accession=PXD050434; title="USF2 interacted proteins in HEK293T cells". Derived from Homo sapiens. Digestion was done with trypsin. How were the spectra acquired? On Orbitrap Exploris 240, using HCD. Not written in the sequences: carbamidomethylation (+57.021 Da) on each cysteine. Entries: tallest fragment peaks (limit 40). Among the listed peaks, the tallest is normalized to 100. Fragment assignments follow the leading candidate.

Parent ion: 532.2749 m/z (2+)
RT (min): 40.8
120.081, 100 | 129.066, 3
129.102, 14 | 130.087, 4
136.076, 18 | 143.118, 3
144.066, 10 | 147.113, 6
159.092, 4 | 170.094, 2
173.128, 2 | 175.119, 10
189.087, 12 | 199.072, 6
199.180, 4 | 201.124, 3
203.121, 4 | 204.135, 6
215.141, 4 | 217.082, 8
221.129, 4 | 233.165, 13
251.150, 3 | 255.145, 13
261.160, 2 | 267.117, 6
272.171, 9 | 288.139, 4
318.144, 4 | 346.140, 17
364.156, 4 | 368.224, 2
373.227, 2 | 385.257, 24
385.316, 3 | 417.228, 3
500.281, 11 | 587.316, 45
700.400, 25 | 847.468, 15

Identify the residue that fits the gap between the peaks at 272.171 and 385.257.
The gap amounts to 113.086; the matching residue is leucine or isoleucine (L/I) at residue mass 113.084.

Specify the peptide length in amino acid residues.
Its length is 9 residues.

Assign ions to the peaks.
120.081 is imm(F), 173.128 is internal LS-CO, 175.119 is y1, 189.087 is a2, 199.072 is b2-H2O, 201.124 is internal LS, 217.082 is b2, 233.165 is internal FL-CO, 255.145 is y2-NH3, 261.160 is internal FL, 272.171 is y2, 346.140 is b3-H2O, 364.156 is b3, 385.257 is y3, 500.281 is y4, 587.316 is y5, 700.400 is y6, 847.468 is y7

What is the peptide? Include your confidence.
DTFLSDLPR (99%)

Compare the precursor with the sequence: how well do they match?
Error in ppm: +0.6 (calculated m/z 532.2746).

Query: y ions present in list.
y1, y2, y3, y4, y5, y6 and y7.